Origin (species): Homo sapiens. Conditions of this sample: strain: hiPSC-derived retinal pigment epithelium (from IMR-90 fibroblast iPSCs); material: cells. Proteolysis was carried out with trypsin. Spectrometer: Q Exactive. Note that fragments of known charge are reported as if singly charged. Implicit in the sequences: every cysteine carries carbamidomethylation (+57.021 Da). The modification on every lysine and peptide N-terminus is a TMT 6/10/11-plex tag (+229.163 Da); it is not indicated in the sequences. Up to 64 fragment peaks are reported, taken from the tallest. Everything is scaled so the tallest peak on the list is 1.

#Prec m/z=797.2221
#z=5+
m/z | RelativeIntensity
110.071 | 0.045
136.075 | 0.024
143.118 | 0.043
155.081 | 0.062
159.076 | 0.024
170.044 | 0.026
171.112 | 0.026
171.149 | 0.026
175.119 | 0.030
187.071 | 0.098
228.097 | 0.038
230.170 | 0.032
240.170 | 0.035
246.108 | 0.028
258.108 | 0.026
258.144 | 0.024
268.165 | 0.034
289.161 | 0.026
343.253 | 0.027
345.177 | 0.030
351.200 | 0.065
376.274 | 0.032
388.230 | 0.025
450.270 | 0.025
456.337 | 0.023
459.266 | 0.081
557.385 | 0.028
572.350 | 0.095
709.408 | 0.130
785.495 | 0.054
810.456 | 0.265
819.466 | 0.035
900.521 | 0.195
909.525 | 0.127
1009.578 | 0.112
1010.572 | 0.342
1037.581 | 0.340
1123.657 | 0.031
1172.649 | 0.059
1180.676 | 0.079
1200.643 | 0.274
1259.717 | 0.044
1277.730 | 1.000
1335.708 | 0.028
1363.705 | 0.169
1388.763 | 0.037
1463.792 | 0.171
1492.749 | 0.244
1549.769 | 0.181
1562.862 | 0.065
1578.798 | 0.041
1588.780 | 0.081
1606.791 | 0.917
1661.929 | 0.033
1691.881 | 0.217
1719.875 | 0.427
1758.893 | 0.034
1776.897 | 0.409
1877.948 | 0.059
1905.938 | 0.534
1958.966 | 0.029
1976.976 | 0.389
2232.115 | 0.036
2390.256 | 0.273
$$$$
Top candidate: ILTVEDHYYEGGIGEAVSSAVVGEPGITVTHLAVNR - 0.99
Modifications: only the fixed ones
Error: +1.4 ppm
Bond coverage: 30 of 35
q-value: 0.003
Protein's organism: Homo sapiens
Observed mass: 3981.074 Da
Residues the ladder does not order: V4-E5, V17-A20, G23-E24
Peak labels:
175.12  y1
289.16  y2
388.23  y3
459.27  y4
572.35  y5
709.41  y6
810.46  y7
909.53  y8
1010.57  y9
1123.66  y10
1180.68  y11
1277.73  y12
1463.79  y14
1562.86  y15
1661.93  y16
343.25  b1
456.34  b2
557.39  b3
785.50  b5
900.52  b6
1037.58  b7
1200.64  b8
1363.71  b9
1492.75  b10
1549.77  b11
1606.79  b12
1719.88  b13
1776.90  b14
1905.94  b15
1976.98  b16
1259.72  y12-18
1388.76  y13-18
1588.78  b12-18
1758.89  b14-18
1958.97  b16-18
2232.12  b19-18
1172.65  a8
1335.71  a9
1578.80  a12
1691.88  a13
1877.95  a15
143.12  int GI-28
155.08  int PG
159.08  int SA
171.11  int GI
187.07  int EG
228.10  int SSA-18
246.11  int SSA
258.11  int GEA
258.14  int AVS
268.17  int PGI
345.18  int AVSS
110.07  H immonium
136.08  Y immonium
230.17  intact tag